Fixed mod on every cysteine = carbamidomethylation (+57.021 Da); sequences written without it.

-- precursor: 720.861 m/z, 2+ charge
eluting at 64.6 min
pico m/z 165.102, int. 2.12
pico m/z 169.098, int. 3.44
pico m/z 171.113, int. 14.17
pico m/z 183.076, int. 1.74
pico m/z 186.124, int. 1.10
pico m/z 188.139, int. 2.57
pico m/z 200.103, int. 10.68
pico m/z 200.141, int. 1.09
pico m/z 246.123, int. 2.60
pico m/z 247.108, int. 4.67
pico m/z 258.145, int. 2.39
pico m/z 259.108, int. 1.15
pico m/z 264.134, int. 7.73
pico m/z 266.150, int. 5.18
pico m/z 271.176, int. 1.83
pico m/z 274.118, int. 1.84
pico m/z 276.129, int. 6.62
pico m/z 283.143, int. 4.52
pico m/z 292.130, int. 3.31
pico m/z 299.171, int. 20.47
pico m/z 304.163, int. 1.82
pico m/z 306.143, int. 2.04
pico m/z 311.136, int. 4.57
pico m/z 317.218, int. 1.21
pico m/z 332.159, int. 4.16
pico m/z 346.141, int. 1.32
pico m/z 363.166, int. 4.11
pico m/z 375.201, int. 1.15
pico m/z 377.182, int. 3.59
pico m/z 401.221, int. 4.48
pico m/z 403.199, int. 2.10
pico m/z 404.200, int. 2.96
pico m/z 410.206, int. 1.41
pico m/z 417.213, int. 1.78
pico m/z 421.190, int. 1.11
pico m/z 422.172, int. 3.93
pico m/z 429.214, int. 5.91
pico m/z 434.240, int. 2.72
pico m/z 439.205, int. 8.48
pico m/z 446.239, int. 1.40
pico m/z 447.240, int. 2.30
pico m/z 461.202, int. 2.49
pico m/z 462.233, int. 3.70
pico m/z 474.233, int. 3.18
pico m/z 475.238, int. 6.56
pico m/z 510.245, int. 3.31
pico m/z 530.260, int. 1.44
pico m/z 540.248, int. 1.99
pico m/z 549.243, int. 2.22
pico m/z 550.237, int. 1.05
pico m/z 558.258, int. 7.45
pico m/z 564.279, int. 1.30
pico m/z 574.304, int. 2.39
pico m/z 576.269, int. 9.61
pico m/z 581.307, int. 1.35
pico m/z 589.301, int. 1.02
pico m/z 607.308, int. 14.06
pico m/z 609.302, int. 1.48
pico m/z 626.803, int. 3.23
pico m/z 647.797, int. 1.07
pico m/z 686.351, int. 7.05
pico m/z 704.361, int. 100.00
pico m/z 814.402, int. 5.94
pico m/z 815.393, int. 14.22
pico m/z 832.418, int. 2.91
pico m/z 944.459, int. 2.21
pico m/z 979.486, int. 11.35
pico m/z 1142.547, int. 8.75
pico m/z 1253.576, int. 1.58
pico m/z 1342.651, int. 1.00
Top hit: VAQYFQPPAYEK (99%)
Chemical formula: C69H97N15O19 | Calculated monoisotopic mass: 1439.7085 Da | Explained intensity: 73% | Bonds covered: 6 of 11 | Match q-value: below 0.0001 | Protein: Sulfite reductase, beta subunit (Hemoprotein with two 4Fe-4S domains) (cysI, Q1LJI7) | Protein positions: 289-300 | Organism: Cupriavidus metallidurans | Precursor neutral mass: 1439.707 Da | Stretches of unproven order: V1-A2, P8-K12
Ions assigned:
704.361	y6
299.171	b3
815.393	y7-NH3
171.113	b2
607.308	y5
979.486	y8
200.103	int AQ
1142.547	y9
264.134	int QY-CO
558.258	int PPAYE
686.351	y6-H2O
814.402	y7-H2O
429.214	int PPAY
266.150	int PPA
311.136	int YF
283.143	int YF-CO
332.159	int PAY
363.166	int AQY
462.233	b4
169.098	int PA
292.130	int QY
626.803	y10-H2O^2+
832.418	y7
434.240	a4
461.202	int PAYE
258.145	y2-H2O
271.176	a3
1253.576	y10-NH3
609.302	b5
581.307	a5
589.301	y5-H2O

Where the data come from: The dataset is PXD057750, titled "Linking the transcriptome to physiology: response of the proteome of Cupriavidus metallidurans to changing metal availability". The sample was prepared from Cupriavidus metallidurans CH34. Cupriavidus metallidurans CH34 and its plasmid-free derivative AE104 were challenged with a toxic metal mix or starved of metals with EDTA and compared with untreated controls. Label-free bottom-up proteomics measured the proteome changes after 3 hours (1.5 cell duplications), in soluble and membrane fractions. Ultrasonication, ultracentrifugation into soluble and membrane fractions, SP3 digestion with trypsin/Lys-C, C18 cleanup; 180 min nanoLC gradient, Orbitrap Exploris 480 with FAIMS, label-free. Peptides were generated by digestion with trypsin. The fragmentation method was HCD, and the measurements were made on Orbitrap Exploris 480.